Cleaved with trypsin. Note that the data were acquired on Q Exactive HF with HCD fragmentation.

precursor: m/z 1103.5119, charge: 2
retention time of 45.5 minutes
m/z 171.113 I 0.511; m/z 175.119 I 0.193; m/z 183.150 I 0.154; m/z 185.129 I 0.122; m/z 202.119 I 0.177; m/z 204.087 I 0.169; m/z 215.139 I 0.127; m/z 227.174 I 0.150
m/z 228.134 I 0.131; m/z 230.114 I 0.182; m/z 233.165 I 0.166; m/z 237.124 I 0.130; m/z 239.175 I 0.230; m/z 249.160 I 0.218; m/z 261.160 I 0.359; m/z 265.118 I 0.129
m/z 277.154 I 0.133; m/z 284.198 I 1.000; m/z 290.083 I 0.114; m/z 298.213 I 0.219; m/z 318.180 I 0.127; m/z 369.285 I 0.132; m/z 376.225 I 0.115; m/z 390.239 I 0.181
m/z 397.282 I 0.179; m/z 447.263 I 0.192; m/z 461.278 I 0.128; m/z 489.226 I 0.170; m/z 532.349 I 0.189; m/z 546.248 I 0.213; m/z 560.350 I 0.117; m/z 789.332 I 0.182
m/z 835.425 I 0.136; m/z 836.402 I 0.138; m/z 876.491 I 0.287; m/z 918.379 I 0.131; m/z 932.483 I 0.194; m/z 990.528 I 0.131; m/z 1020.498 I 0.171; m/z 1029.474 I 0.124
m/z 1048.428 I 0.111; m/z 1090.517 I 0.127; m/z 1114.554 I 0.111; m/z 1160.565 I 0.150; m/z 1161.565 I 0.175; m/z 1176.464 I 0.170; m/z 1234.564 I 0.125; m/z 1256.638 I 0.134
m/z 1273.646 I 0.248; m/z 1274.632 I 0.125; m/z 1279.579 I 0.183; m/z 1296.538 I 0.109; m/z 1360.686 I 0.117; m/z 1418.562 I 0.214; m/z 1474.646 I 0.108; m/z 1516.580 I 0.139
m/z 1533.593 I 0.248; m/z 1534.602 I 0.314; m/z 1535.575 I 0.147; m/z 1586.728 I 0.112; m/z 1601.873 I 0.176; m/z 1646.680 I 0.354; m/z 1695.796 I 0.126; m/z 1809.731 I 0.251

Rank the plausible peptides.
VALLYLDNQEEENEGHWF
Reliability: 99%

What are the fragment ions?
b2 171.113
b3 284.198
int. ALL 298.213
a4 369.285
int. LLY 390.239
b4 397.282
int. ALLY 461.278
y3 489.226
a5 532.349
y4 546.248
b5 560.350
y6 789.332
y7 918.379
y9 1176.464
y11 1418.562
y12-NH3 1516.580
y12 1533.593
y12 13C 1534.602
y13 1646.680
y14 1809.731

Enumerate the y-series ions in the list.
y3, y4, y6, y7, y9, y11, y12, y13 and y14.